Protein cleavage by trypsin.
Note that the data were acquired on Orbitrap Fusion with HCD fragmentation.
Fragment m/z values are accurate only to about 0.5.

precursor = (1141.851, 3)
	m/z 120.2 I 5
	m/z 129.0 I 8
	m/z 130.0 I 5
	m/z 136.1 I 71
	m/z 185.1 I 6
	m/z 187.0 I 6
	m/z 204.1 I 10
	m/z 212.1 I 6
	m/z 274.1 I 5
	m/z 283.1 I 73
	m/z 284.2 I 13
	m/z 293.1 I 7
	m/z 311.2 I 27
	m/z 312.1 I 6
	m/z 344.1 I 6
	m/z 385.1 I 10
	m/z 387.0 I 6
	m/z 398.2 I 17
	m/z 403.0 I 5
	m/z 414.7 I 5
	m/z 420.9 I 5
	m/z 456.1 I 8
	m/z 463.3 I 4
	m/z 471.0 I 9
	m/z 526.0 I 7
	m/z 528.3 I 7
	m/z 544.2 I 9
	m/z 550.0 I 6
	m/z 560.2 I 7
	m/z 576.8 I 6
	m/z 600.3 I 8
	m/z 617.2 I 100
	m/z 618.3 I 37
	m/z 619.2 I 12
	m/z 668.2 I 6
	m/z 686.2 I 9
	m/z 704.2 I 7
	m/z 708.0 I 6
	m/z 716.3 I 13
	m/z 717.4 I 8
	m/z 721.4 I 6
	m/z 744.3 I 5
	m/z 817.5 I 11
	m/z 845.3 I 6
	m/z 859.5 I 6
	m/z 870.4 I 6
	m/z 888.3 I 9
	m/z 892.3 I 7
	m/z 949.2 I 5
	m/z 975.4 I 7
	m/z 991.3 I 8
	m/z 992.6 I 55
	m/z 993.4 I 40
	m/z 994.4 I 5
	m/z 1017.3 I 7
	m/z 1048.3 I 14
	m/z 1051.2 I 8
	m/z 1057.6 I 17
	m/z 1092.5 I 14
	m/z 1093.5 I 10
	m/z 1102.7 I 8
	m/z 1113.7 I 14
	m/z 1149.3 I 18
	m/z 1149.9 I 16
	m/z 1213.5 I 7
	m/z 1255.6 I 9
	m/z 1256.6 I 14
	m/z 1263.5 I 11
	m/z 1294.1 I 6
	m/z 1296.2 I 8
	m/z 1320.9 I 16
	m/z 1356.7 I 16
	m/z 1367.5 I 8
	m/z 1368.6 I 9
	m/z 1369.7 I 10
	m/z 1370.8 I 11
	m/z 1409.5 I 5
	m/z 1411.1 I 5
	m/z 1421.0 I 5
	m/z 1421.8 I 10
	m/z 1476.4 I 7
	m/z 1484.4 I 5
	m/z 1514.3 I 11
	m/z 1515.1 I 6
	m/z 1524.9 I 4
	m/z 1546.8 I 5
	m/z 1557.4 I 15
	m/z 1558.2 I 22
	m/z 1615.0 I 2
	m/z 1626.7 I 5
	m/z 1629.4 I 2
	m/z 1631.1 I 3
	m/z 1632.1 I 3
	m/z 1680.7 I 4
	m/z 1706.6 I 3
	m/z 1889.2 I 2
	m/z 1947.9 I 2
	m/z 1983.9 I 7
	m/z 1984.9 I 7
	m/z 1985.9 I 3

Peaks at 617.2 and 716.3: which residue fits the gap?
Peak-to-peak difference 99.1; matches valine (V), residue mass 99.1.

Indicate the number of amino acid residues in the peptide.
30 residues in total.

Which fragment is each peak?
y1-H2O	129.0
immonium Y	136.1
a2	283.1
b2-H2O	293.1
b2	311.2
b3	398.2
y5-NH3	600.3
y5	617.2
y5 isotope	618.3
y6	716.3
y15-H2O 2+	870.4
y8	991.3
y17 2+	992.6
y9	1092.5
y9 isotope	1093.5
y19 2+	1113.7
y20 2+	1149.3
y10	1255.6
y22 2+	1263.5
y23 2+	1320.9
y28 2+	1557.4
y14	1626.7
y17	1983.9
y17 isotope	1984.9

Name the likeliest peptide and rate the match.
YFSGEEADDIALEPEMGKDAYTFQVPNMQK
Reliability: confident, 99%

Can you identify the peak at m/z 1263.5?
mz=1263.5; ion=y22 2+; description=the last 22 residues (DIALEPEMGKDAYTFQVPNMQK), charge 2+

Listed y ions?
y5, y6, y8, y9, y10, y14, y17, y19, y20, y22, y23 and y28.

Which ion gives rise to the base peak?
m/z 617.2 = y5; the last 5 residues (PNMQK), charge 1+.